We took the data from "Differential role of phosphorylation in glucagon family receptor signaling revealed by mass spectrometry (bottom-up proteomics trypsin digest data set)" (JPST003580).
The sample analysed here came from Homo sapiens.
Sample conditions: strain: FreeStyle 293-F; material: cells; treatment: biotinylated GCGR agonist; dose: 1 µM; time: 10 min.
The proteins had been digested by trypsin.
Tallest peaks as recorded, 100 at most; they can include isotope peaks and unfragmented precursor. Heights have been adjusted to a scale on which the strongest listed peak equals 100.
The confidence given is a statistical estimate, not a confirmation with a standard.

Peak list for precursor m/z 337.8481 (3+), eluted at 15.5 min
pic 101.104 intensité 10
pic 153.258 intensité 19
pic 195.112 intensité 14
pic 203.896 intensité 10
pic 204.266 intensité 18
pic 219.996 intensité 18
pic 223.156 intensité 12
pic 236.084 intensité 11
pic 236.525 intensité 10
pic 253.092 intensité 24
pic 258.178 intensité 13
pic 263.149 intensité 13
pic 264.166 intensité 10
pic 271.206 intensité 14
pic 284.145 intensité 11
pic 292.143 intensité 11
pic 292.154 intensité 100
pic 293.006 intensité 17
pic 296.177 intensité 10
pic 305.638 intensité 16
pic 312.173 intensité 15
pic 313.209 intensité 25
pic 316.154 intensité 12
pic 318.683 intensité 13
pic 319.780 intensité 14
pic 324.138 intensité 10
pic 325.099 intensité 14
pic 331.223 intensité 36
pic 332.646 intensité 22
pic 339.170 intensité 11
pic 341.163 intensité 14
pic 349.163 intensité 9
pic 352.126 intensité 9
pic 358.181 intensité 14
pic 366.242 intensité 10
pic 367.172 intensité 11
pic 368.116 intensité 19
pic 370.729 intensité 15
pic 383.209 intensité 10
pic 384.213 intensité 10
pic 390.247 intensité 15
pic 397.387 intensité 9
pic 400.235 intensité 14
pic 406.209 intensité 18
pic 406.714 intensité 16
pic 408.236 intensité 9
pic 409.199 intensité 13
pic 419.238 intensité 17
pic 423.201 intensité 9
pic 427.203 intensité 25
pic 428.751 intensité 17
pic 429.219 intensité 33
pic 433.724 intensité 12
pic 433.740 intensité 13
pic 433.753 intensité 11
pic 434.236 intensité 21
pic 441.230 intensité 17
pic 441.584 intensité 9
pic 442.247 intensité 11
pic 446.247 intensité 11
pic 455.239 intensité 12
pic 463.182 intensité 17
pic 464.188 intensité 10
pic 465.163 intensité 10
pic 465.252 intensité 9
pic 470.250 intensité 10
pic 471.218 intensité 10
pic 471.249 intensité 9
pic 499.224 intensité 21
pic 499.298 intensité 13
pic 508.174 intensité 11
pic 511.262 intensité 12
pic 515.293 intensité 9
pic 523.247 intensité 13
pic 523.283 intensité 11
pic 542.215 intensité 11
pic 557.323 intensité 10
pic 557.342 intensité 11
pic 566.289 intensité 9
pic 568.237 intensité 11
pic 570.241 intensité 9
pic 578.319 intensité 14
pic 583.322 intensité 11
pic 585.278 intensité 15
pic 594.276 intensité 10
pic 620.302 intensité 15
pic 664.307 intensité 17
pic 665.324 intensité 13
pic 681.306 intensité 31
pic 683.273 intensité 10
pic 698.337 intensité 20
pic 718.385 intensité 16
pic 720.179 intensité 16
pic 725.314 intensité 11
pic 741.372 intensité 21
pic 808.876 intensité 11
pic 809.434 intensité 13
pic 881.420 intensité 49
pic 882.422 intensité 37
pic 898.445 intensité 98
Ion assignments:
331.22 → y2
446.25 → y3
292.15 → y4^2
698.34 → y5
406.21 → y6^2
898.45 → y7
566.29 → b5
341.16 → b6^2
313.21 → y2-18
429.22 → y3-17
681.31 → y5-17
881.42 → y7-17
406.71 → y6^2+i
882.42 → y7-17+i
Candidate: ISLDHDRR
Match probability: 0.99
Other possibilities: none
Chemical formula: C41H70N16O14 | Calculated monoisotopic mass: 1010.5257 Da | Error: -3.2 ppm | Matched intensity: 31% | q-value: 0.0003 | Protein: E3 ubiquitin-protein ligase listerin (LTN1, O94822) | Residues: 113-120 | Precursor neutral mass: 1010.522 Da | Order not fixed by the main ion series: none